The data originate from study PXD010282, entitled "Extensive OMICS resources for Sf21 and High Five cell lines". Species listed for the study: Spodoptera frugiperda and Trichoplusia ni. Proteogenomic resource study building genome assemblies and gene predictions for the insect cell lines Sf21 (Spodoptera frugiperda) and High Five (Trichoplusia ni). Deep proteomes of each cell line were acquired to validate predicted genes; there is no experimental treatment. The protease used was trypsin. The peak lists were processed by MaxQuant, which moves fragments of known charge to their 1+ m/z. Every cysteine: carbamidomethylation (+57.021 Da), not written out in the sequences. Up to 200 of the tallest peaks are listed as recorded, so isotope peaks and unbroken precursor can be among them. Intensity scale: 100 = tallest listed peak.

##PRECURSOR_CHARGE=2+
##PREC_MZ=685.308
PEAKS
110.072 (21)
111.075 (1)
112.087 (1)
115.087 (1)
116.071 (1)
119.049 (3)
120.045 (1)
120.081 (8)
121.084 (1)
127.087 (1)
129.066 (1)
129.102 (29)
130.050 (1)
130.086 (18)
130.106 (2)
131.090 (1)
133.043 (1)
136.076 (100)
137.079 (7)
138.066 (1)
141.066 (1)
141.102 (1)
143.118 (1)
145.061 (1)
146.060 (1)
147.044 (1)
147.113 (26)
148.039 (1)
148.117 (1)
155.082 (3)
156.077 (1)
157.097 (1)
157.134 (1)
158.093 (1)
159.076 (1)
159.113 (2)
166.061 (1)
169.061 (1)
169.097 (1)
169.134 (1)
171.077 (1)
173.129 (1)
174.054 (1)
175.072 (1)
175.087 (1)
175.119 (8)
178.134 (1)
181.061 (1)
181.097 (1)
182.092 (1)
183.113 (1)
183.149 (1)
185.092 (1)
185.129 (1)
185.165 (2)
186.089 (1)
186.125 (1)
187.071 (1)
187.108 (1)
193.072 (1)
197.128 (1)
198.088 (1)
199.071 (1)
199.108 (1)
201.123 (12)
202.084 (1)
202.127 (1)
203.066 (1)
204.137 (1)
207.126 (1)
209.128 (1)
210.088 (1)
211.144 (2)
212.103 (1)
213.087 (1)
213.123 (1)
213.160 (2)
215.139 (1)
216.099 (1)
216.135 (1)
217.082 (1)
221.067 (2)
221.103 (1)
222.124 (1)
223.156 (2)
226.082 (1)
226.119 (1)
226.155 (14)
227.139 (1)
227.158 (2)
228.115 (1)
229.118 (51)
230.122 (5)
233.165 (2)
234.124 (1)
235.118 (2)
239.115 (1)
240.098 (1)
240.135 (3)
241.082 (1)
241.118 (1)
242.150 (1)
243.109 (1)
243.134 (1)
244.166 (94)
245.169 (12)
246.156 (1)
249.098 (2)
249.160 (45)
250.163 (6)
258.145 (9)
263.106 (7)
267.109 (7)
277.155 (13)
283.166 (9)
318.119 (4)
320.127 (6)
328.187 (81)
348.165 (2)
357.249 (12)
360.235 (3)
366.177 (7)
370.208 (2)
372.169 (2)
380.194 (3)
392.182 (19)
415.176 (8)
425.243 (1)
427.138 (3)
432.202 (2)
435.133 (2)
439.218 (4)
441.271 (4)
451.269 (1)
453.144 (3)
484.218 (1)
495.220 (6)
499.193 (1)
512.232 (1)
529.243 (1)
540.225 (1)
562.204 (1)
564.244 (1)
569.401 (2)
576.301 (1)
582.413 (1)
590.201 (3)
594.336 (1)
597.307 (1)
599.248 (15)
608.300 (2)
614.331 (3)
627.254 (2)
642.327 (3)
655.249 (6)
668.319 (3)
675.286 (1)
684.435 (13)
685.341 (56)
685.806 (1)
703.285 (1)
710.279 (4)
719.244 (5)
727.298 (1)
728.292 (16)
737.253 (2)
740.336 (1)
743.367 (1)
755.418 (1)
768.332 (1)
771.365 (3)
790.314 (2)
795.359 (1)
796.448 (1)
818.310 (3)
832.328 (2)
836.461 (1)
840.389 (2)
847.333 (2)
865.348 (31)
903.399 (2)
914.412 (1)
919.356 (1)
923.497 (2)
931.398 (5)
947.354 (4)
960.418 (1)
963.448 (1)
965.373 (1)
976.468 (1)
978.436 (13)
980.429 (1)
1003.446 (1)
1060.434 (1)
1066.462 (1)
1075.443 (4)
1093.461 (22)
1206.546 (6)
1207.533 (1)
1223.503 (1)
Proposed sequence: YLDLHECYEK - 99%
Modified residues: only the fixed ones | Molecular formula: C61H88N14O20S | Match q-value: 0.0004 | Precursor neutral mass: 1368.601 Da | Order not shown by the fragments: Y8-E9
Annotated peaks: 110.072: immonium H; 111.075: immonium H M+1; 129.102: y1-H2O; 130.086: y1-NH3; 130.106: y1-H2O M+1; 131.090: y1-NH3 M+1; 133.043: immonium C(cam); 136.076: immonium Y; 137.079: immonium Y M+1; 147.113: y1; 148.117: y1 M+1; 201.123: LD-CO internal; 202.127: LD-CO internal M+1; 229.118: LD internal; 230.122: LD internal M+1; 239.115: HE-CO internal; 249.098: HE-H2O internal; 249.160: a2; 250.163: a2 M+1; 258.145: y2-H2O; 267.109: HE internal; 277.155: b2; 366.177: DLH internal; 380.194: LHE internal; 392.182: b3; 427.138: HEC internal; 435.133: ECY-H2O internal; 439.218: y3; 453.144: ECY internal; 495.220: DLHE internal; 540.225: LHEC internal; 590.201: HECY internal; 599.248: y4; 614.331: a5; 642.327: b5; 710.279: y5-H2O; 728.292: y5; 771.365: b6; 847.333: y6-H2O; 865.348: y6; 903.399: a7; 931.398: b7; 960.418: y7-H2O; 978.436: y7; 1075.443: y8-H2O; 1093.461: y8; 1206.546: y9; 1223.503: b9